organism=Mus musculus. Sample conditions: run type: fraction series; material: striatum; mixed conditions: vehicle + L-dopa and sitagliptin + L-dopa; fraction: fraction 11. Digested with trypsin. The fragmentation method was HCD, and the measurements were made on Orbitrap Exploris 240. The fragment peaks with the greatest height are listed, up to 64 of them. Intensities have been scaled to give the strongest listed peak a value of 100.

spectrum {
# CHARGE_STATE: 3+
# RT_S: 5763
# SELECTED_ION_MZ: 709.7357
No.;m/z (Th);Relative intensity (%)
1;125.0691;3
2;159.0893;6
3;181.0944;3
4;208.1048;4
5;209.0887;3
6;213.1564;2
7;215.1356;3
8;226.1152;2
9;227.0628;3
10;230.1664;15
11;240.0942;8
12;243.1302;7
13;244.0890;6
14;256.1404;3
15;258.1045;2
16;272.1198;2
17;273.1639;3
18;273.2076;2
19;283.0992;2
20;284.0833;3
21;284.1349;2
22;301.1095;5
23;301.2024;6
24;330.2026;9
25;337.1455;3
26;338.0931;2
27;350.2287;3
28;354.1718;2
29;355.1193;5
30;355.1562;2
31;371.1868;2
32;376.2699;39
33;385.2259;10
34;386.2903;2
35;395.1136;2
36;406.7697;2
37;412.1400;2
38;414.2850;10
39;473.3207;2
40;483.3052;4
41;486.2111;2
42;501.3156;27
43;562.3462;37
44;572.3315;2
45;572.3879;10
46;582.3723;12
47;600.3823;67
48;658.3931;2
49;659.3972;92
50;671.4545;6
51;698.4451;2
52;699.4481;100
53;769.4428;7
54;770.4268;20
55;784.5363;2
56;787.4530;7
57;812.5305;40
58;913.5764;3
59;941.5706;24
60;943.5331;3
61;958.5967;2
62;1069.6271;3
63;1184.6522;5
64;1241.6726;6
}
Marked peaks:
376.2699 → y1
562.3462 → y2
659.3972 → y3
330.2026 → y3(2+)
787.4530 → y4
943.5331 → y6
301.2024 → b1
414.2850 → b2
501.3156 → b3
600.3823 → b4
699.4481 → b5
812.5305 → b6
941.5706 → b7
1069.6271 → b8
1184.6522 → b9
1241.6726 → b10
273.1639 → y2-NH3(2+)
769.4428 → y4-H2O
770.4268 → y4-NH3
483.3052 → b3-H2O
582.3723 → b4-H2O
273.2076 → a1
386.2903 → a2
473.3207 → a3
572.3879 → a4
671.4545 → a5
784.5363 → a6
913.5764 → a7
213.1564 → internal VL
215.1356 → internal LE-CO
226.1152 → internal QP
240.0942 → internal EQ-H2O
243.1302 → internal LE
244.0890 → internal QD
256.1404 → internal PW-CO
258.1045 → internal EQ
272.1198 → internal DGV
284.1349 → internal PW
301.1095 → internal QDG
371.1868 → internal LEQ
486.2111 → internal LEQD
159.0893 → imm(W)
230.1664 → whole tag
First choice: (+229.16)-ALSVVLEQDGVQPWK(+229.16)
Est. probability: 99%
Mods: a TMT 6/10/11-plex tag on the N-terminus and a TMT 6/10/11-plex tag on K15 | Molecular formula: C92[13C]8H161N21[15N]2O27 | Calculated mass: 2126.2141 Da | Explained intensity: 91% | Backbone bonds with an ion: 14 of 14 | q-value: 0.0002 | Protein: HBS1-like protein (Hbs1l, Q69ZS7) | Residues: 111-125 | Protein's organism: Mus musculus | Observed mass: 2126.185 Da | Residues the ladder does not order: none